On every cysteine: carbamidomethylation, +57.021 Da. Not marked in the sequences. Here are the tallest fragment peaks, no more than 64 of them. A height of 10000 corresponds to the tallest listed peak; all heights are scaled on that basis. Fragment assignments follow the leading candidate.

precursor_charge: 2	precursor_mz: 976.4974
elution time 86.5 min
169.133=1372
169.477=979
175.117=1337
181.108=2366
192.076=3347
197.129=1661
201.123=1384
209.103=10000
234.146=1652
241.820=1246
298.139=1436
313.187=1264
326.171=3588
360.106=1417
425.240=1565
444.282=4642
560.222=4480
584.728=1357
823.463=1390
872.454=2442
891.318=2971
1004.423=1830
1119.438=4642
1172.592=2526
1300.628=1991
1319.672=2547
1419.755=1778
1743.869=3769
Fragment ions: 234.15 -> y2 +SK, 444.28 -> y4 +PL, 823.46 -> y7 +LHE, 1172.59 -> y10 +SFD, 1319.67 -> y11 +F, 1743.87 -> y15, 872.45 -> y15 2+, 209.10 -> b2 +AH, 181.11 -> a2, 169.13 -> int PV-CO, 197.13 -> int PV, 201.12 -> int LS, 326.17 -> int PVE, 425.24 -> int PVEV
Peptide: AHPVEVFSFDLHEPLSK
Probability correct: 0.90
Not ruled out: none found
Calculated monoisotopic mass: 1950.9840 Da; Explained intensity: 58%; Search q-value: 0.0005; Species: Homo sapiens; Observed mass: 1950.980 Da

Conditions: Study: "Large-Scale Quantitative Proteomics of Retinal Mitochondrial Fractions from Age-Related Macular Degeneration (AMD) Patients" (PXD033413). Taxon: Homo sapiens. Sample conditions: material: retinal pigment epithelium, organelle-enriched fraction; clinical group: no AMD (Minnesota Grading System stage 1). Proteolysis: trypsin. Instrument: Orbitrap Fusion Lumos.